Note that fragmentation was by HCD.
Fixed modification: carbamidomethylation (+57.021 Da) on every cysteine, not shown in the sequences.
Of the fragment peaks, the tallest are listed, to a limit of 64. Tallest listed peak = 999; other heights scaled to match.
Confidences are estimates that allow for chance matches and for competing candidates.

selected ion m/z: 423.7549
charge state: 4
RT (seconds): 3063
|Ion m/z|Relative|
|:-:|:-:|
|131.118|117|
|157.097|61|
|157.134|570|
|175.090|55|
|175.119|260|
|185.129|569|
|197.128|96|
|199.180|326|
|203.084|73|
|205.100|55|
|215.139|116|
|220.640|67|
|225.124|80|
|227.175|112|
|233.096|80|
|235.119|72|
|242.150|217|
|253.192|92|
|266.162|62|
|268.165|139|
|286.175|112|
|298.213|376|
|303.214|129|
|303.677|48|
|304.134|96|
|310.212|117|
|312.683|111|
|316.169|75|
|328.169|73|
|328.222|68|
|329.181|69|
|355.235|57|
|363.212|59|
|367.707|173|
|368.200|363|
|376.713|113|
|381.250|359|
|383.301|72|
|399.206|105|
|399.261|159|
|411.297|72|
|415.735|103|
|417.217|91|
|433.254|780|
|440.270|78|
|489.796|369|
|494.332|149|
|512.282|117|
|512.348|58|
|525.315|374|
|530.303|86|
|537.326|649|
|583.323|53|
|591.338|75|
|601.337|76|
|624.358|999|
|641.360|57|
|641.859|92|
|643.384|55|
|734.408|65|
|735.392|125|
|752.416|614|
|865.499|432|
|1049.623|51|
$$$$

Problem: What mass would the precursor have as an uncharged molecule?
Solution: 1690.990 Da, which is the difference m/z − 1.00728 multiplied by 4.

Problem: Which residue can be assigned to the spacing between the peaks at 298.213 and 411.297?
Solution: The spacing of 113.084 matches leucine or isoleucine (L/I), whose residue mass is 113.084.

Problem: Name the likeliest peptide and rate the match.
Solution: IALITMAILQSPHKR
How sure: very high, 99%

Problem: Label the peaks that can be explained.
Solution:
157.13  a2
175.09  int(MA-CO)
175.12  y1
185.13  b2
197.13  int(IT-H2O)
199.18  int(LI-CO)
203.08  int(MA)
205.10  int(TM-CO)
215.14  int(IT)
220.64  y3++
227.18  int(LI)
233.10  int(TM)
235.12  int(PH)
242.15  int(LQ)
266.16  int(HK)
298.21  b3
303.21  y2
303.68  y5-H2O++
304.13  int(TMA)
310.21  int(LIT-H2O)
312.68  y5++
316.17  int(MAI)
328.22  int(LIT)
329.18  int(LQS)
355.24  int(ILQ)
363.21  int(PHK)
367.71  y6-H2O++
368.20  y6-NH3++
376.71  y6++
383.30  a4
399.26  int(ALIT)
411.30  b4
417.22  int(ITMA)
433.25  y7++
440.27  y3
489.80  y8++
494.33  b5-H2O
512.35  b5
525.32  y9++
537.33  y4
624.36  y5
641.36  y11++
643.38  b6
734.41  y6-H2O
735.39  y6-NH3
752.42  y6
865.50  y7
1049.62  y9

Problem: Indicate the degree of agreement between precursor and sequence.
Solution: The calculated m/z is 423.7552, so the error is -0.7 ppm.

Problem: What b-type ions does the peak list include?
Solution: b2, b3, b4, b5 and b6.

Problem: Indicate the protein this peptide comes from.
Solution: Forkhead box protein D4-like 1 (FOXD4L1, Q9NU39), residues 113 to 127; number of other genes with the same peptide: 1.

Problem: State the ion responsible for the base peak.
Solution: Ion y5 is the peak at m/z 624.358: the last 5 residues (SPHKR), charge 1+.